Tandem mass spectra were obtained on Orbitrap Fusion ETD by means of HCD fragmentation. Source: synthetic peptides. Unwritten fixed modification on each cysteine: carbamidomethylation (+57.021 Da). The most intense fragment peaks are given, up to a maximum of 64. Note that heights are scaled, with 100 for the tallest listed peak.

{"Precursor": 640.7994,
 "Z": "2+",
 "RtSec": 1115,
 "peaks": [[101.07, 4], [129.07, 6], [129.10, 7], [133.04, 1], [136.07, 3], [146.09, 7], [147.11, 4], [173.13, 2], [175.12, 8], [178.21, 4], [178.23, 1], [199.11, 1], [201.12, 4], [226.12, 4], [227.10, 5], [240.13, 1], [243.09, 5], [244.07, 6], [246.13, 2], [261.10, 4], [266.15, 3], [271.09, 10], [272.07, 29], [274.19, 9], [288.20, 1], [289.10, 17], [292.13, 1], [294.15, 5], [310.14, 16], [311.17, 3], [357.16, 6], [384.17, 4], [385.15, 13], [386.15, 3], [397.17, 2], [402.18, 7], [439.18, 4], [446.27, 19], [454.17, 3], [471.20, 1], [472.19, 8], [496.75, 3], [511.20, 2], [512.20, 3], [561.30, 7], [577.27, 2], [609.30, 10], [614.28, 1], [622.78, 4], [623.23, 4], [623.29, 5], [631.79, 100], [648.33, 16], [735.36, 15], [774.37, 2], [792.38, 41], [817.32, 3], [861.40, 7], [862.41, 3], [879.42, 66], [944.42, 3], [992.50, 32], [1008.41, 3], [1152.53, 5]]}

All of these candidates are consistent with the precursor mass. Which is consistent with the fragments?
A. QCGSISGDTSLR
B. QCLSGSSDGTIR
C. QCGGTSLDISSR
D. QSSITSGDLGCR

B.

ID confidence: secure, 99%
Fragment ions: 631.79 = prec-H2O++; 879.42 = y(9); 792.38 = y(8); 992.50 = y(10); 272.07 = b(2)-NH3; 446.27 = y(4); 289.10 = b(2); 648.33 = y(6); 735.36 = y(7); 385.15 = b(3)-NH3; 271.09 = b(2)-H2O; 175.12 = y(1); 472.19 = b(4)-NH3; 402.18 = b(3); 561.30 = y(5); 1152.53 = y(11); 384.17 = b(3)-H2O; 261.10 = a(2); 101.07 = a(1); 201.12 = LS internal; 386.15 = b(3)-NH3 13C; 817.32 = b(8)-H2O; 496.75 = y(10)++; 774.37 = y(8)-H2O; 173.13 = LS-CO internal; 133.04 = imm(C(cam)); 288.20 = y(2); 471.20 = b(4)-H2O